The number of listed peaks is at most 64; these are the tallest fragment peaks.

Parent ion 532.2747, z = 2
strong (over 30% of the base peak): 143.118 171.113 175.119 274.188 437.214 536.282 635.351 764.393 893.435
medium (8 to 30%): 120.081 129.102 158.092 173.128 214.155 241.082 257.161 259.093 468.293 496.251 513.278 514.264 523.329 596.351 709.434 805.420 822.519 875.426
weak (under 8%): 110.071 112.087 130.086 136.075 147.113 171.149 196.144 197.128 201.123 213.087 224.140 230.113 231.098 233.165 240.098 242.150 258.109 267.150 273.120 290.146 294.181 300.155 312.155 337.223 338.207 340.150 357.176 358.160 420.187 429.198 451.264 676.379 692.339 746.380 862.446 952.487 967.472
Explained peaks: 143.118 (a2); 175.119 (y1); 536.282 (y4); 893.435 (y7); 635.351 (y5); 437.214 (y3); 764.393 (y6); 171.113 (b2); 120.081 (immonium F); 259.093 (internal EE); 875.426 (y7-H2O); 158.092 (y1-NH3); 241.082 (internal EE-H2O); 300.155 (b3); 290.146 (y2); 340.150 (internal EEV-H2O); 420.187 (y3-NH3); 746.380 (y6-H2O); 273.120 (y2-NH3); 429.198 (b4); 231.098 (internal EE-CO); 358.160 (internal EEV); 112.087 (immonium R-NH3)
Assignment: GIEEVVFDR 99%
Modified residues: none | Molecular formula: C47H74N12O16 | Calculated mass: 1062.5346 Da | Share of listed intensity explained: 59% | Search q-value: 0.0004 | Observed mass: 1062.535 Da | Stretches of unproven order: G1-I2
Looks chimeric with: QLLLQPPVR (2+), giving 242.150 (b2); 274.188 (y2); 468.293 (y4); 596.351 (y5); 709.434 (y6); 822.519 (y7)

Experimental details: Proteolytic enzyme: trypsin. Data were collected with HCD fragmentation on Orbitrap Exploris 480.